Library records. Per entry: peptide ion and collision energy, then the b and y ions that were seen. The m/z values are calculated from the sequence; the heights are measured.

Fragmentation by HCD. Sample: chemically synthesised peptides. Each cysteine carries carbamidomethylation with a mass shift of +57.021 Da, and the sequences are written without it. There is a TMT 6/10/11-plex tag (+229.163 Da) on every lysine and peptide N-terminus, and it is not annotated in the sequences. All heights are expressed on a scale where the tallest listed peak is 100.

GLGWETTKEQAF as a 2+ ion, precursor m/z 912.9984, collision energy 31
166.086 : 2 y1
237.123 : 2 y2
287.192 : 25 b1
365.182 : 2 y3
400.276 : 36 b2
457.297 : 23 b3
643.377 : 19 b4
666.390 : 32 b8++
730.911 : 71 b9++
772.419 : 30 b5
794.940 : 100 b10++
830.459 : 100 b11++
851.482 : 13 y5
873.467 : 10 b6
952.530 : 11 y6
974.514 : 6 b7
1053.578 : 18 y7
1182.620 : 12 y8
1331.772 : 1 b8
1368.700 : 5 y9
1425.721 : 13 y10
1460.815 : 1 b9
1538.805 : 3 y11

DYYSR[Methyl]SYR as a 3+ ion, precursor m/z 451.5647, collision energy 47
175.119 : 22 y1
298.169 : 2 y4++
338.182 : 5 y2
341.685 : 3 y5++
345.197 : 100 b1
423.217 : 3 y6++
425.214 : 10 y3
504.749 : 7 y7++
508.260 : 26 b2
671.324 : 5 b3
758.356 : 2 b4

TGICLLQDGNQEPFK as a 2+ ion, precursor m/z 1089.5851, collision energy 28
331.218 : 12 b1
376.276 : 31 y1
388.239 : 9 b2
501.323 : 21 b3
523.344 : 4 y2
620.397 : 100 y3
661.354 : 17 b4
749.440 : 14 y4
774.438 : 24 b5
877.498 : 6 y5
887.522 : 28 b6
1015.581 : 16 b7
1048.562 : 56 y7
1130.608 : 53 b8
1163.589 : 13 y8
1291.648 : 12 y9
1301.672 : 8 b10
1404.732 : 5 y10
1429.731 : 6 b11
1558.773 : 25 b12
1802.894 : 5 b14

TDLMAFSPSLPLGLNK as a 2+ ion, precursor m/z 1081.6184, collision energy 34
331.218 : 12 b1
376.276 : 33 y1
446.245 : 77 b2
490.319 : 35 y2
559.329 : 43 b3
603.403 : 10 y3
660.424 : 31 y4
690.369 : 53 b4
761.406 : 57 b5
773.508 : 3 y5
870.561 : 100 y6
908.475 : 48 b6
983.645 : 8 y7
995.507 : 51 b7
1070.677 : 5 y8
1092.560 : 1 b8
1167.730 : 41 y9
1179.592 : 9 b9
1254.762 : 20 y10
1292.676 : 14 b10
1401.830 : 9 y11
1472.867 : 7 y12
1502.813 : 2 b12
1559.834 : 2 b13
1603.908 : 2 y13
1716.992 : 1 y14

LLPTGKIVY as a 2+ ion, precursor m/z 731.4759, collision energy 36
343.254 : 74 b1
456.338 : 70 b2
503.810 : 2 y7++
534.863 : 23 b6++
560.352 : 1 y8++
591.405 : 34 b7++
640.939 : 28 b8++
654.439 : 4 b4
711.460 : 3 b5
751.492 : 4 y4
808.513 : 10 y5
909.561 : 8 y6
1006.613 : 100 y7
1119.698 : 27 y8

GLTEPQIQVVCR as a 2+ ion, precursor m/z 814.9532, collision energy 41
175.119 : 40 y1
287.192 : 49 b1
335.150 : 11 y2
400.276 : 37 b2
434.218 : 10 y3
501.323 : 35 b3
533.286 : 10 y4
630.366 : 100 b4
661.345 : 10 y5
727.419 : 9 b5
774.429 : 9 y6
855.477 : 57 b6
902.488 : 4 y7
968.561 : 16 b7
999.540 : 69 y8
1096.620 : 10 b8
1128.583 : 7 y9
1195.688 : 2 b9
1229.631 : 9 y10
1342.715 : 3 y11
1454.787 : 5 b11

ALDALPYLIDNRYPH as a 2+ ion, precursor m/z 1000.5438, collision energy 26
156.077 : 5 y1
253.130 : 14 y2
301.207 : 17 b1
414.291 : 16 b2
416.193 : 3 y3
529.318 : 79 b3
572.294 : 3 y4
600.355 : 27 b4
686.337 : 80 y5
713.440 : 100 b5
792.951 : 15 b12++
801.364 : 12 y6
810.492 : 2 b6
850.444 : 2 y14++
874.483 : 24 b13++
914.448 : 8 y7
923.009 : 13 b14++
973.556 : 5 b7
1027.532 : 3 y8
1086.640 : 6 b8
1190.595 : 2 y9
1199.724 : 6 b9
1287.648 : 59 y10
1314.751 : 34 b10
1400.732 : 5 y11
1471.769 : 29 y12
1586.796 : 6 y13
1699.880 : 2 y14
1747.958 : 3 b13
1845.011 : 3 b14